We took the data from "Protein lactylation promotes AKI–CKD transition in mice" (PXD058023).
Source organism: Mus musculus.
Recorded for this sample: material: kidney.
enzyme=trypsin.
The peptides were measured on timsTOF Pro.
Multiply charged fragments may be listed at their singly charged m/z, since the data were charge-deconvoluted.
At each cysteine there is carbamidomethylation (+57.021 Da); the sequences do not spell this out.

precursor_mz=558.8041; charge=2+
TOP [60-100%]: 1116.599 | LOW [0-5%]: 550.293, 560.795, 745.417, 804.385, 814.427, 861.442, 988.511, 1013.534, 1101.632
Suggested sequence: KQDK[hydroxyisobutyryl]VEQR
Reliability: outside chance, 35%
Precursor neutral mass: 1115.594 Da
Fragment ions:
y5 745.417
y7 988.511
b6 814.427
precursor-NH3²⁺ 550.293
precursor 1116.599